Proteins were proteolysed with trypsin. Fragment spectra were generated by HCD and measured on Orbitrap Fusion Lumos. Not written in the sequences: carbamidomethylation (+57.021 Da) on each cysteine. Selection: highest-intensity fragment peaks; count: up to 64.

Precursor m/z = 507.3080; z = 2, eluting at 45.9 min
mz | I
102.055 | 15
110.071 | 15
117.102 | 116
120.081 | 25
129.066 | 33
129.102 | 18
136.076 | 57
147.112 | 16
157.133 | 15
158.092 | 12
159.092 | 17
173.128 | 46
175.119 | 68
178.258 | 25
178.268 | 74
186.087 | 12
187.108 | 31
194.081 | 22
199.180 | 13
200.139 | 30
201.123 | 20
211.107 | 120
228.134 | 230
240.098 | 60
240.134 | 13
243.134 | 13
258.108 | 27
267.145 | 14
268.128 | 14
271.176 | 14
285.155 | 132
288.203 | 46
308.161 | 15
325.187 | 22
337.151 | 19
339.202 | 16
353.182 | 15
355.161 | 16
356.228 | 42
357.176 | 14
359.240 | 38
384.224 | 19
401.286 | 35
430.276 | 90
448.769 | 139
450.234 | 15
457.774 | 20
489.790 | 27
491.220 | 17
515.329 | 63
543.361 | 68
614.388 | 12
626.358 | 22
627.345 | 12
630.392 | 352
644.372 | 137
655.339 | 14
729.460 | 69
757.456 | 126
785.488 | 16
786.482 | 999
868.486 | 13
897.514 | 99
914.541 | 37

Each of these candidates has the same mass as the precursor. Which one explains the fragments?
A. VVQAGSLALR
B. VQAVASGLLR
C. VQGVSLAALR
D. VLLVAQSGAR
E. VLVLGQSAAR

Choose C, VQGVSLAALR.

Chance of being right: 0.99
Fragment assignments: 158.092 -> y1-NH3, 173.128 -> internal SL-CO, 175.119 -> y1, 186.087 -> internal QG, 187.108 -> internal VS, 200.139 -> a2, 201.123 -> internal SL, 211.107 -> b2-NH3, 228.134 -> b2, 267.145 -> b3-H2O, 268.128 -> b3-NH3, 271.176 -> y2-NH3, 285.155 -> b3, 288.203 -> y2, 356.228 -> y7-H2O++, 359.240 -> y3, 384.224 -> b4, 430.276 -> y4, 448.769 -> y9-H2O++, 457.774 -> y9++, 543.361 -> y5, 630.392 -> y6, 729.460 -> y7, 786.482 -> y8, 897.514 -> y9-NH3, 914.541 -> y9
Probable co-eluting peptide: EQIENLLR [z=2] - 258.108 -> b2, 401.286 -> y3, 515.329 -> y4, 644.372 -> y5, 757.456 -> y6